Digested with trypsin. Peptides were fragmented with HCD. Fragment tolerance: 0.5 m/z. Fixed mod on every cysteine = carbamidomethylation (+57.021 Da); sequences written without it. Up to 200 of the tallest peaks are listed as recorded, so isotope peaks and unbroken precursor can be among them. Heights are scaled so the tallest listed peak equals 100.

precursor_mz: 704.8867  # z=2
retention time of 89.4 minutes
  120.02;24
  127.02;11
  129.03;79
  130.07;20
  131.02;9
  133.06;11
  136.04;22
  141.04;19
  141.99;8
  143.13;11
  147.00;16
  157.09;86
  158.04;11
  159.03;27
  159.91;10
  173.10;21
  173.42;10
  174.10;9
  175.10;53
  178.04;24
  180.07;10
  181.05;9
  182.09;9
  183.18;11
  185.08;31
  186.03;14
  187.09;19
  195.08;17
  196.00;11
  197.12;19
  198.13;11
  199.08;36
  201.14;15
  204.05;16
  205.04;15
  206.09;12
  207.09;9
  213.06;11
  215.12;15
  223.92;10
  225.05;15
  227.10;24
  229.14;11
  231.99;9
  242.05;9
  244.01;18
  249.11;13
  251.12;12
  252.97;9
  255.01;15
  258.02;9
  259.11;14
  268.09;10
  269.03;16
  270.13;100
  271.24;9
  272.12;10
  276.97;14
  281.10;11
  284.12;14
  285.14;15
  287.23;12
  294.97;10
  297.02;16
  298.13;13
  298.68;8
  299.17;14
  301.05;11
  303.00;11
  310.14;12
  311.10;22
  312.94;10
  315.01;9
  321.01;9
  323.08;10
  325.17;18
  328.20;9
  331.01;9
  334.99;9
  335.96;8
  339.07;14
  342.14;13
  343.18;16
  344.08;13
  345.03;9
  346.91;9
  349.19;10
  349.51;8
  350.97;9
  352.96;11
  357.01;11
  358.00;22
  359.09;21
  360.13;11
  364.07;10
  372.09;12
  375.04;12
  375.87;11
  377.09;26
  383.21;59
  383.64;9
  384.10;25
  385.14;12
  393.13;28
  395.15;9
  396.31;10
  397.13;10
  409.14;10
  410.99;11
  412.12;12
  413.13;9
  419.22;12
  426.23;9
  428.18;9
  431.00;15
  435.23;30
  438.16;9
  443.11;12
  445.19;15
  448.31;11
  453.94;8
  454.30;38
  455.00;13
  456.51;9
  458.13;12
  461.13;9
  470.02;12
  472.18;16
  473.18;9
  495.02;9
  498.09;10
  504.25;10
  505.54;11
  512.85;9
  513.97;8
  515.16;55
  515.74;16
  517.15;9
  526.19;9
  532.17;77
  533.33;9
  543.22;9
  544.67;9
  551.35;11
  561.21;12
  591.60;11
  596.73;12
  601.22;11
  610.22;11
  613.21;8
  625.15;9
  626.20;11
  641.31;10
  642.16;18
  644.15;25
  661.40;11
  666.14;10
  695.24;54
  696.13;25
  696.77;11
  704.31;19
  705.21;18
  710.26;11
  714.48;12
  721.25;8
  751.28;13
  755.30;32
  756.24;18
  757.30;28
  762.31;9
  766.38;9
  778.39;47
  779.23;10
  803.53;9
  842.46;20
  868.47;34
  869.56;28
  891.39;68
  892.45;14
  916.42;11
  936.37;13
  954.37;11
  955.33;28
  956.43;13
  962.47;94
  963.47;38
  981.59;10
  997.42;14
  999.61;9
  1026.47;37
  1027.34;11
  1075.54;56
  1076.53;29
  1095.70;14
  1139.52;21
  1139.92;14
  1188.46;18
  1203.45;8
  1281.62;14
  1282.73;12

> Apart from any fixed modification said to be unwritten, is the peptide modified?
Yes. On the peptide: carbamylation on the N-terminus and oxidation on M6.

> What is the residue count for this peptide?
It has 11 residues.

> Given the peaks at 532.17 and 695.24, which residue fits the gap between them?
The difference is 163.07, which corresponds to tyrosine (Y), residue mass 163.06.

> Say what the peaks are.
y1 +R = 175.10, y3 +PY = 435.23, y4 +P = 532.17, y5 +Y = 695.24, y8 +ALM[Oxidation] = 1026.47, y9 +I = 1139.52, b1 +[Carbamyl]-L = 157.09, b2 +I = 270.13, b3 +I = 383.21, b4 +A = 454.30, a1 = 129.03, a4 = 426.23, immonium Y = 136.04, y4 M+1 = 533.33, y8 M+1 = 1027.34

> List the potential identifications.
[Carbamyl]-LIIALM[Oxidation]YPPYR, 90%

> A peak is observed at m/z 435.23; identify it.
The m/z 435.23 peak is y3, meaning the last 3 residues (PYR), charge 1+.